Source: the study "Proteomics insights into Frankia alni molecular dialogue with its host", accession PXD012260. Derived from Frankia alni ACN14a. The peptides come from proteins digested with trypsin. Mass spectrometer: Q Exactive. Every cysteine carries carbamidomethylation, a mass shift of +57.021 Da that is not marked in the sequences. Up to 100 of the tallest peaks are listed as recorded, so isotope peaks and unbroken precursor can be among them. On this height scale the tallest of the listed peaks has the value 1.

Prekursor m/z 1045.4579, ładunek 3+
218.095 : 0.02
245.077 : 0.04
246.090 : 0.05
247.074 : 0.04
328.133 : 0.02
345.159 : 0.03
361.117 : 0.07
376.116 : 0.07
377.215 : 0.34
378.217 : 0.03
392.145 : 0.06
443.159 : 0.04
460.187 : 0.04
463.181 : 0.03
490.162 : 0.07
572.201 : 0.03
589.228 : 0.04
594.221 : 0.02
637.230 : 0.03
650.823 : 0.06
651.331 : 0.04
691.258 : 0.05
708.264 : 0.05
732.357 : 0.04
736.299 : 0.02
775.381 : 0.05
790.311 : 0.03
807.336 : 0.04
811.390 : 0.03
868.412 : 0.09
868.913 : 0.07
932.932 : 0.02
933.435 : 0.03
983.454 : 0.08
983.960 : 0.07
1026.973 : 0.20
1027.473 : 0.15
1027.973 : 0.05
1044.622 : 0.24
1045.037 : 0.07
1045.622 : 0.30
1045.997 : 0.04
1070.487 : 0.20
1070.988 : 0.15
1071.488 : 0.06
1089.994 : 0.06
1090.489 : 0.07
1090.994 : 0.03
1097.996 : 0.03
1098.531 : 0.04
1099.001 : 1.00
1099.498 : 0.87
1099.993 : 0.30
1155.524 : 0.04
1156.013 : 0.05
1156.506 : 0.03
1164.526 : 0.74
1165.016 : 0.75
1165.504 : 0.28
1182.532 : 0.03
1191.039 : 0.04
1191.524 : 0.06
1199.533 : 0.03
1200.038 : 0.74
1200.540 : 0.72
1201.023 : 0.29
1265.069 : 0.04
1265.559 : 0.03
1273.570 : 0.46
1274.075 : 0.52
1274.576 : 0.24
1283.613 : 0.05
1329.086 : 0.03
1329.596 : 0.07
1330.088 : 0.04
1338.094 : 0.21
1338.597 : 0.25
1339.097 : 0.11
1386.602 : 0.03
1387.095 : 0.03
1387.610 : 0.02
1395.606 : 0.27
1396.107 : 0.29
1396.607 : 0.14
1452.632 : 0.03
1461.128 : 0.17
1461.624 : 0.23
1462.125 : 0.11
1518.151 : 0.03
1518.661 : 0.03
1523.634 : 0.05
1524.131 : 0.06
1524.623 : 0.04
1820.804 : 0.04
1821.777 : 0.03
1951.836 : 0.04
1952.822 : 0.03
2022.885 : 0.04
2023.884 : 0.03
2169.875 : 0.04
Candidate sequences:
1. VNMDEFAMGSSTENSAYGPTRNPWDTTR	99%
Mods: none | Calculated monoisotopic mass: 3133.3506 Da | Mass error: +0.4 ppm | Intensity explained: 79% | Backbone bonds with an ion: 18 of 27 | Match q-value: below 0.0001 | Protein match: Glutamyl-tRNA(Gln) amidotransferase subunit A (gatA, Q0RDI2) | Species: Frankia alni | Precursor neutral mass: 3133.352 Da | Order not fixed by the main ion series: S15-A16, G18-N22, P23-D25, T26-R28
Peaks accounted for: 1099.001 -> y20^2; 1099.498 -> y20^2 iso1; 1200.038 -> y22^2; 1164.526 -> y21^2; 1200.540 -> y22^2 iso1; 1274.075 -> y23^2 iso1; 1273.570 -> y23^2; 377.215 -> y3; 1099.993 -> y20^2 iso2; 1396.107 -> y25^2 iso1; 1395.606 -> y25^2; 1338.597 -> y24^2 iso1; 1274.576 -> y23^2 iso2; 1461.624 -> y26^2 iso1; 1338.094 -> y24^2; 1070.487 -> y19^2; 1026.973 -> y18^2; 1461.128 -> y26^2; 1027.473 -> y18^2 iso1; 1070.988 -> y19^2 iso1; 1396.607 -> y25^2 iso2; 1339.097 -> y24^2 iso2; 1462.125 -> y26^2 iso2; 868.412 -> y15^2; 983.454 -> y17^2; 376.116 -> int. MDE; 490.162 -> int. NMDE; 1329.596 -> y24-H2O^2 iso1; 361.117 -> int. NMD; 868.913 -> y15^2 iso1; 983.960 -> y17^2 iso1; 1090.489 -> y20-H2O^2 iso1; 1191.524 -> y22-NH3^2; 1089.994 -> y20-H2O^2; 650.823 -> y11^2; 392.145 -> int. DEF; 1071.488 -> y19^2 iso2; 1027.973 -> y18^2 iso2; 246.090 -> int. NM; 775.381 -> y6; 1283.613 -> y11-NH3; 807.336 -> b7; 460.187 -> b4; 443.159 -> b4-NH3; 1265.069 -> y23-NH3^2; 245.077 -> int. DE; 1155.524 -> y21-H2O^2; 247.074 -> int. MD; 732.357 -> y12^2; 1191.039 -> y22-H2O^2; 651.331 -> y11^2 iso1; 589.228 -> b5; 1330.088 -> y24-H2O^2 iso2; 345.159 -> b3; 463.181 -> int. DEFA; 1387.095 -> y25-H2O^2 iso1; 1090.994 -> y20-H2O^2 iso2; 811.390 -> y14^2; 378.217 -> y3 iso1; 933.435 -> y16^2 iso1; 1518.661 -> y27^2 iso1; 1518.151 -> y27^2; 1329.086 -> y24-H2O^2; 790.311 -> b7-NH3; 572.201 -> b5-NH3; 1386.602 -> y25-H2O^2; 218.095 -> int. NM-CO; 736.299 -> b6; 932.932 -> y16^2; 328.133 -> b3-NH3